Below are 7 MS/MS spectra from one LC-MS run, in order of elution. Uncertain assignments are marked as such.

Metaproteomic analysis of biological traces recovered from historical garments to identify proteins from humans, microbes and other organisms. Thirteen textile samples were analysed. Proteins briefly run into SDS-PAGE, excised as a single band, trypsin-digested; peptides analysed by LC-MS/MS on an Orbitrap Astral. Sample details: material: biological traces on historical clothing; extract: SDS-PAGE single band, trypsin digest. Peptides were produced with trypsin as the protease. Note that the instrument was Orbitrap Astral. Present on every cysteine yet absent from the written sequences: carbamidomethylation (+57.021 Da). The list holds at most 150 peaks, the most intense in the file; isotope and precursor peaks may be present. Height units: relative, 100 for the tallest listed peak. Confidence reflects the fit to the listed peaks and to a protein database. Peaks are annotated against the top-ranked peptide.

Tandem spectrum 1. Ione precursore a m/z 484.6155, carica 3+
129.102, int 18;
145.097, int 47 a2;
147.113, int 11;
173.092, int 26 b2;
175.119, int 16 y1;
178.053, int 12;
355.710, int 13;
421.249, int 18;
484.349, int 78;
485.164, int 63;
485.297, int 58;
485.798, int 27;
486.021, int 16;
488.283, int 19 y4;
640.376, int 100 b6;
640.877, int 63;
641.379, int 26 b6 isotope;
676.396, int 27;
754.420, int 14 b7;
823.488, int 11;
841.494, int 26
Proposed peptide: TATLRPNPLVVDR [strong]
Chemical formula: C63H110N20O19
Calculated monoisotopic mass: 1450.8256 Da
Explained intensity: 36%
Order not fixed by the main ion series: T1-A2, T3-P6, P8-L9, V10-D12

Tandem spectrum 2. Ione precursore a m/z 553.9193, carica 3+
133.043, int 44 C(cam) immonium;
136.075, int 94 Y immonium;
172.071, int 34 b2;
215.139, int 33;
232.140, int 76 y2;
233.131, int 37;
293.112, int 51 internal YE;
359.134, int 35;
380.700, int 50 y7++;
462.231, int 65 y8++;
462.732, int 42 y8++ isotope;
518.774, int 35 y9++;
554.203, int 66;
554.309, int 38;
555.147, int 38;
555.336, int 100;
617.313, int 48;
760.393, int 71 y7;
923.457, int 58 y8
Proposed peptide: GNCYEIYGLDKDGR [strong]
Chemical formula: C70H106N20O25S
Calculated monoisotopic mass: 1658.7359 Da
Explained intensity: 61%
Order not fixed by the main ion series: G1-N2, C3-E5, G8-D12, G13-R14

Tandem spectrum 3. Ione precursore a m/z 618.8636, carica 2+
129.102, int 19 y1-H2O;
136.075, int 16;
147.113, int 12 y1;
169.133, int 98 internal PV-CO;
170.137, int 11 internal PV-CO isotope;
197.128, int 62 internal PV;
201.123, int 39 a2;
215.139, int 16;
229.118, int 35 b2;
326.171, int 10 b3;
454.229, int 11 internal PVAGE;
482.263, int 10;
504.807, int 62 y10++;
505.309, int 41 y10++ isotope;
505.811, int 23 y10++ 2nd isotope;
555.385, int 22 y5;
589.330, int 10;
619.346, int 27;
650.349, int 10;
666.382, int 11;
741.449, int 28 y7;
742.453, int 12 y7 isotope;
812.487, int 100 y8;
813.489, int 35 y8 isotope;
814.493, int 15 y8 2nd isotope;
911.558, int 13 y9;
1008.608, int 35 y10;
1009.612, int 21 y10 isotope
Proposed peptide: VEPVAGEPVVLK [very strong]
Chemical formula: C57H97N13O17
Calculated monoisotopic mass: 1235.7125 Da
Explained intensity: 88%
Order not fixed by the main ion series: V1-E2, G6-E7, P8-L11

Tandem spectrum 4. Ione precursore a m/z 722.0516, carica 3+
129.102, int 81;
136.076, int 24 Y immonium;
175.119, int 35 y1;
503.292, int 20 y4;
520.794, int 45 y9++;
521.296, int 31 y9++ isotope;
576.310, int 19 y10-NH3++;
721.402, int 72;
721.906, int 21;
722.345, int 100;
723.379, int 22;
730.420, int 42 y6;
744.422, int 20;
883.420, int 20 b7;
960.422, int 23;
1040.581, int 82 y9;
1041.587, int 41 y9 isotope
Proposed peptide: VKEFTDYIQPNVQVAEKR [strong]
Chemical formula: C97H154N26O30
Calculated monoisotopic mass: 2163.1324 Da
Explained intensity: 51%
Order not fixed by the main ion series: V1-Y7, I8-Q9, P10-V12, Q13-V14, A15-K17

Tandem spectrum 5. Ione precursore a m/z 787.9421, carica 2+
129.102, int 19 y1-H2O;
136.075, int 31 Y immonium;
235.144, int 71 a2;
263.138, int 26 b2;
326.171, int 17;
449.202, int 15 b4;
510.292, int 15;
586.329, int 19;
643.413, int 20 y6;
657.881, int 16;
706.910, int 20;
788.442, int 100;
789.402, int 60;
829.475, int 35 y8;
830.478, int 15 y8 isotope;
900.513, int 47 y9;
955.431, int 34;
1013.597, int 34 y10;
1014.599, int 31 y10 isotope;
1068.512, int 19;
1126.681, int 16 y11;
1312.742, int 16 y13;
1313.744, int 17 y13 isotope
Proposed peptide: YVGELLAGETGPLKK [strong]
Chemical formula: C72H119N17O22
Calculated monoisotopic mass: 1573.8716 Da
Explained intensity: 57%
Order not fixed by the main ion series: Y1-V2, G3-E4, G8-E9, T10-K15

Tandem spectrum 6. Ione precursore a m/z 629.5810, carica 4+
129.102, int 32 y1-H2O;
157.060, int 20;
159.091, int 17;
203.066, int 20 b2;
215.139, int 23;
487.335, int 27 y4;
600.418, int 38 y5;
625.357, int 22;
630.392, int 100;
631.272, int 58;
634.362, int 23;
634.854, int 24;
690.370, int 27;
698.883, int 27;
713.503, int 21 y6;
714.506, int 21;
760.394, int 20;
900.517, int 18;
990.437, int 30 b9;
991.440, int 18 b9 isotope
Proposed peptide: SDLKTDSQDLQQEENALIALRK [weak]

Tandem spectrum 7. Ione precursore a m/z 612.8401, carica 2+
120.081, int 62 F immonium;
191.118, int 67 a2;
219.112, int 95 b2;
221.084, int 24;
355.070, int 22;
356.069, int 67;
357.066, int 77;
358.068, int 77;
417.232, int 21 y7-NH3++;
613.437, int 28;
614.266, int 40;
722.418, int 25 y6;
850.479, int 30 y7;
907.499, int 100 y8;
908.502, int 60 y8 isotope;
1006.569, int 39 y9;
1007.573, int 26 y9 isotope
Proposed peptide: AFVGQFSLSLR [strong]
Chemical formula: C57H89N15O15
Calculated monoisotopic mass: 1223.6663 Da
Explained intensity: 61%
Order not fixed by the main ion series: A1-F2, F6-R11